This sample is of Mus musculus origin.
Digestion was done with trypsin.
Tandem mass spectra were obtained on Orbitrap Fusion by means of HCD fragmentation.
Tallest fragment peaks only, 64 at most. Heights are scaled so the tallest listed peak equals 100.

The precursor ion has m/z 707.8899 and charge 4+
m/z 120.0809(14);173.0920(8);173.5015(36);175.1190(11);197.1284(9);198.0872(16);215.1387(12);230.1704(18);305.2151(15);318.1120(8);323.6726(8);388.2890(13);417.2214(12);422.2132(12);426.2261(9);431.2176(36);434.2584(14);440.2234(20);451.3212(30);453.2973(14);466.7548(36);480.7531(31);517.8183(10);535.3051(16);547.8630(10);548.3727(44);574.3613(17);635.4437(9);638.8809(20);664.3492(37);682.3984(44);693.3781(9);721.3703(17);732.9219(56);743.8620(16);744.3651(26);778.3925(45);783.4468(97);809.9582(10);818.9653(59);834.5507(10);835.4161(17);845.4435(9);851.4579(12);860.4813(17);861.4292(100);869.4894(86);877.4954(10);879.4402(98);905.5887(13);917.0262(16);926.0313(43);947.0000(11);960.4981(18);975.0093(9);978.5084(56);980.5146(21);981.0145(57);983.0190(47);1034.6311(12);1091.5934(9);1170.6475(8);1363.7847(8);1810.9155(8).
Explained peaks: 175.1190 [y1 +R] | 834.5507 [y4 +INK[TMTpro]] | 905.5887 [y5 +A] | 453.2973 [y5(2+)] | 1034.6311 [y6 +E] | 517.8183 [y6(2+)] | 574.3613 [y7(2+) +L] | 638.8809 [y8(2+) +E] | 1363.7847 [y9 +S] | 682.3984 [y9(2+)] | 732.9219 [y10(2+) +T] | 783.4468 [y11(2+) +T] | 818.9653 [y12(2+) +A] | 869.4894 [y13(2+) +T] | 926.0313 [y14(2+) +L] | 434.2584 [b1 +[TMTpro]-E] | 535.3051 [b2 +T] | 664.3492 [b3 +E] | 721.3703 [b4 +G] | 778.3925 [b5 +G] | 879.4402 [b6 +T] | 978.5084 [b7 +V] | 1091.5934 [b8 +L] | 809.9582 [y12-H2O(2+)] | 860.4813 [y13-H2O(2+)] | 917.0262 [y14-H2O(2+)] | 861.4292 [b6-H2O] | 960.4981 [b7-H2O] | 693.3781 [a4] | 173.0920 [int. TA] | 197.1284 [int. LT-H2O] | 215.1387 [int. LT] | 431.2176 [int. TSEL] | 305.2151 [whole tag]
First choice: [TMTpro]-ETEGGTVLTATTSELEAINK[TMTpro]R
Confidence: 99%
Molecular formula: C108[13C]14H208N28[15N]4O43
Calculated monoisotopic mass: 2827.5424 Da
Intensity explained: 64%
Backbone bonds with an ion: 18 of 20
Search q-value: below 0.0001
Neutral mass: 2827.530 Da